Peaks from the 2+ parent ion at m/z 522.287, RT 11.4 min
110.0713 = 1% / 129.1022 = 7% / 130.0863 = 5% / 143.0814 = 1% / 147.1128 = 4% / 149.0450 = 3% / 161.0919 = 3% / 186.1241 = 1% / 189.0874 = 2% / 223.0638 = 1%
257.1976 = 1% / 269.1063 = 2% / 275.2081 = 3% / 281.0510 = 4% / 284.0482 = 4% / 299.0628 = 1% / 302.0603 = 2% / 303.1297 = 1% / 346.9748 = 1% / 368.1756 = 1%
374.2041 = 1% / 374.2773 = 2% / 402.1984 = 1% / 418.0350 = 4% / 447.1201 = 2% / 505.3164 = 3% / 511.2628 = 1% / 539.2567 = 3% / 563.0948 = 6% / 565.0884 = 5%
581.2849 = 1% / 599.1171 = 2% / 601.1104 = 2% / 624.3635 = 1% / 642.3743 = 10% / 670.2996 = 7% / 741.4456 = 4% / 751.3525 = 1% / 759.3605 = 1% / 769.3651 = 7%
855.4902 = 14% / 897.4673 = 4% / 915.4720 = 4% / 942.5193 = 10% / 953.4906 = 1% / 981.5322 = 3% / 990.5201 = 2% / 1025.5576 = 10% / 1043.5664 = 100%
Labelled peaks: 110.07 H immonium, 129.10 y_1-H2O, 130.09 y_1-NH3, 147.11 y_1, 161.09 a_2, 189.09 b_2, 257.20 y_2-H2O, 275.21 y_2, 303.13 b_3, 368.18 int VHM, 374.20 a_4, 374.28 y_3, 402.20 b_4, 505.32 y_4, 511.26 a_5, 539.26 b_5, 642.37 y_5, 670.30 b_6, 741.45 y_6, 751.35 b_7-H2O, 769.37 b_7, 855.49 y_7, 897.47 b_8, 942.52 y_8, 1043.57 p
Hits: {"TSNVHMVKK": "high"}
Modified residues: none; Monoisotopic mass: 1042.5593 Da; Protein match: KN motif and ankyrin repeat domain-containing protein 2 (KANK2, Q63ZY3); Residues: 396-404; Order not shown by the fragments: none

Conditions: Taxon: Homo sapiens. Experimental condition: material: primary tumor tissue (colon); clinical group: gastrointestinal stromal tumor; extract: HLA class I peptides (W6/32 immunoprecipitation). Proteolytic digestion was not part of the sample preparation. The data come from Orbitrap Ascend.